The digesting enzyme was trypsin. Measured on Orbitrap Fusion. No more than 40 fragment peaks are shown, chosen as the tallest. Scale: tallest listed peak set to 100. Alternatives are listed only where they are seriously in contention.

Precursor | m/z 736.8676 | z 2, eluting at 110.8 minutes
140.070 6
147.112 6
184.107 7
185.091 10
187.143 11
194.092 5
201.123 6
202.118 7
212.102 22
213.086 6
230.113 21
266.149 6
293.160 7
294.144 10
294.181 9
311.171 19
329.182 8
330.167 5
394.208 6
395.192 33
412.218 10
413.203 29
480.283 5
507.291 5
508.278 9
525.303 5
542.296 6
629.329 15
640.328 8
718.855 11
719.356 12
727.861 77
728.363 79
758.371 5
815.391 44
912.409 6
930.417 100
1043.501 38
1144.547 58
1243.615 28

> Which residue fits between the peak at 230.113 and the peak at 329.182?
The distance between the peaks is 99.069, which fits the residue mass of valine (V), 99.068.

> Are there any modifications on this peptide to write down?
No, there is none to report.

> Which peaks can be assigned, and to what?
147.112 [y1 +K], 294.181 [y2 +F], 542.296 [y4 +FT], 629.329 [y5 +S], 758.371 [y6 +E], 815.391 [y7 +G], 930.417 [y8 +D], 1043.501 [y9 +I], 1144.547 [y10 +T], 1243.615 [y11 +V], 230.113 [b2 +QT], 329.182 [b3 +V], 912.409 [y8-18], 212.102 [b2-18], 213.086 [b2-17], 311.171 [b3-18], 412.218 [b4-18], 413.203 [b4-17], 525.303 [b5-18], 640.328 [b6-18], 202.118 [a2], 727.861 [precursor-18^2], 201.123 [internal-TV], 330.167 [internal-TID], 728.363 [precursor-18^2+i]

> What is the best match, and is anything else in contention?
QTVTIDGESFTFK (0.99)

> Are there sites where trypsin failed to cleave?
No, none.